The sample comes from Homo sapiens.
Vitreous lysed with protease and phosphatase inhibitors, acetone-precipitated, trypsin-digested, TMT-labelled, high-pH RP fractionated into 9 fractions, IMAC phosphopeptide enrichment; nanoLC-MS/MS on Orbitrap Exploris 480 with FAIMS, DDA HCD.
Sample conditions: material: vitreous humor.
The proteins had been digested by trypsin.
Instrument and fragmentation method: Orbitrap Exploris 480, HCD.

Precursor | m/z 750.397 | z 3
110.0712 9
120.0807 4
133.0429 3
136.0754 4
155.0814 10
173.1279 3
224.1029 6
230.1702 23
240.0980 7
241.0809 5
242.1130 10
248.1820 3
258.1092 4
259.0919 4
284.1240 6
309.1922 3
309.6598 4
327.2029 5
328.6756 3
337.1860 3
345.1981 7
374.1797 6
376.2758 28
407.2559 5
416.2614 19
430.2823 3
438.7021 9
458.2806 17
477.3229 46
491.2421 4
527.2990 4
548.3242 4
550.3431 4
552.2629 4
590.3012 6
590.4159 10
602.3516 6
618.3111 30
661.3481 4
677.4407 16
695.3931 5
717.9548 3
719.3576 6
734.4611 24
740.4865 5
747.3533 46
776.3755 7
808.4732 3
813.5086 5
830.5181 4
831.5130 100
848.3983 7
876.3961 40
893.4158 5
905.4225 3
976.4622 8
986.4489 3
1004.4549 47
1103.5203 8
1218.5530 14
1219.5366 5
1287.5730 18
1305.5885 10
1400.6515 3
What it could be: {"[TMT6plex]-DIC[Carbamidomethyl]EEQVN[Deamidated]SLPGSITK[TMT6plex]": "99%"}
Modified residues: a TMT 6/10/11-plex tag on the N-terminus, carbamidomethylation on C3, deamidation on N8 and a TMT 6/10/11-plex tag on K16; Formula: C90[13C]8H163N21[15N]2O34S; Monoisotopic mass: 2248.1663 Da; Explained intensity: 80%; Bond coverage: 14 of 15; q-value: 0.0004; Protein: Complement C3 (C3, P01024); Species: Homo sapiens; Order taken from the database: S13-I14
Interpreted peaks: y6 (831.51); b6 (1004.45); y2 (477.32); b4 (747.35); b5 (876.40); b3 (618.31); y1 (376.28); y5 (734.46); cleaved tag (230.17); y6(2+) (416.26); b9-H2O (1287.57); b2 (458.28); y4 (677.44); b8 (1218.55); b9 (1305.59); internal PGS (242.11); internal PG (155.08); a6 (976.46); b7 (1103.52); b1 (345.20); a5 (848.40); internal EQ-H2O (240.10); a4 (719.36); internal PGS-H2O (224.10); y6-H2O (813.51); internal EE-H2O (241.08); y6-H2O(2+) (407.26); internal EE (259.09); internal EQ (258.11); imm. C(cam) (133.04); a2 (430.28); b10-H2O (1400.65); b6-H2O (986.45)